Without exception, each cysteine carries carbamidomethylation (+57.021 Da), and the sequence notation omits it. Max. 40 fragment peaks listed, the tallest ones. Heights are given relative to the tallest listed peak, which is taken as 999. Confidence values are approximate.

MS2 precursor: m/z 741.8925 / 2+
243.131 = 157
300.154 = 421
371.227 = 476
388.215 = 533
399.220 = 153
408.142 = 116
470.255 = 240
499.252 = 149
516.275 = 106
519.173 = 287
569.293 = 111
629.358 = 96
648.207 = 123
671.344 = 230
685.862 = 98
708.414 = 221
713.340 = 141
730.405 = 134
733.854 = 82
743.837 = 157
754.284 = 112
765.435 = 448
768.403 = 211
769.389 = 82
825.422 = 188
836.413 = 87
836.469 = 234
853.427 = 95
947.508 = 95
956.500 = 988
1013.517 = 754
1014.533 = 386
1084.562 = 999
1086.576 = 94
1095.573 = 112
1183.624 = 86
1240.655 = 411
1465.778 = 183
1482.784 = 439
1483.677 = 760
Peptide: IEGVAGPETLQPSGK
Assignment confidence: high, 99%
Modifications: none
Theoretical neutral mass: 1481.7726 Da
Precursor error: -1.4 ppm
Bond coverage: 9 of 14
Protein match: Spermatogenesis associated 31 subfamily D, member 1D (Spata31d1d, E9Q5W2)
Residues: 986-1000
Residues whose order the peaks leave open: I1-E2, P7-E8, P12-K15
Identified fragments: 1084.562 = y11, 956.500 = y9, 1013.517 = y10, 388.215 = y4, 371.227 = a4, 300.154 = b3, 1240.655 = y13, 470.255 = b5, 243.131 = b2, 399.220 = b4, 499.252 = y5-NH3, 730.405 = y7, 1095.573 = b11, 569.293 = internal PETLQ, 516.275 = y5, 629.358 = y6, 836.413 = b9-H2O, 1183.624 = y12

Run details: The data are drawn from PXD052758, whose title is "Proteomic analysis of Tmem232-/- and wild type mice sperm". Organism of origin: Mus musculus. Recorded for this sample: material: sperm from caudal epididymis; time: 8 weeks old; multiplexed genotypes: Tmem232 knockout and wild type. Protein cleavage by trypsin. The instrument in this experiment was timsTOF Pro. Note that fragments of known charge are reported as if singly charged.